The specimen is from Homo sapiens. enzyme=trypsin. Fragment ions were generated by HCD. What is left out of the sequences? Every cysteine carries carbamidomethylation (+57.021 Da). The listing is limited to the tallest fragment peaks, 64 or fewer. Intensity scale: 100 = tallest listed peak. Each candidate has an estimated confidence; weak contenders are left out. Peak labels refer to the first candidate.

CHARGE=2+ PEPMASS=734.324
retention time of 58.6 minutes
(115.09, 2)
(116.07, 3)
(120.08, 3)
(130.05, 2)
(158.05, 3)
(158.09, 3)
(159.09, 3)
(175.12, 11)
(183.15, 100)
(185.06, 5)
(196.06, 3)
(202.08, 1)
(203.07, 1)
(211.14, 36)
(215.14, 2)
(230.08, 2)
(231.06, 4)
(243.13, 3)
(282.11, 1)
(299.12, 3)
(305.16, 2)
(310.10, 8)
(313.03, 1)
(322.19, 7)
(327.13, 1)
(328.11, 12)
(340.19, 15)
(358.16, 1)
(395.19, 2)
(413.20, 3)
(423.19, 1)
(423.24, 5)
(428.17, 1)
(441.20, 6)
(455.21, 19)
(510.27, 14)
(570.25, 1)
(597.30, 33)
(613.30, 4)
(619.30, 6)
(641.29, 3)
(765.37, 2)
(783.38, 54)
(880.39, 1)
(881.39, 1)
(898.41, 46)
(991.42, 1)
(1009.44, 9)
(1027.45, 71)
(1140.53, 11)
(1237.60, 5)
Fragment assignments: 175.12 y1 +R, 322.19 y2 +F, 423.24 y3 +T, 510.27 y4 +S, 597.30 y5 +S, 783.38 y6 +W, 898.41 y7 +D, 1027.45 y8 +E, 1140.53 y9 +I, 1237.60 y10 +P, 619.30 y10++, 231.06 b2 +N[Deamidated]D, 328.11 b3 +P, 441.20 b4 +I, 570.25 b5 +E, 158.09 y1-NH3, 305.16 y2-NH3, 765.37 y6-H2O, 880.39 y7-H2O, 1009.44 y8-H2O, 310.10 b3-H2O, 423.19 b4-H2O, 203.07 a2, 413.20 a4, 183.15 internal PI-CO, 211.14 internal PI, 215.14 internal IE-CO, 243.13 internal IE, 340.19 internal PIE, 358.16 internal IED, 455.21 internal DPIE, 641.29 internal PIEDW, 120.08 F immonium, 159.09 W immonium
Best match: N[Deamidated]DPIEDWSSTFR, 0.99
Mods: deamidation on N1 | Calculated monoisotopic mass: 1466.6314 Da | Matched intensity: 93% | Backbone bonds with an ion: 10 of 11 | Protein: Glucokinase regulatory protein (GCKR, Q14397) | Organism: Homo sapiens | Order not shown by the fragments: N1-D2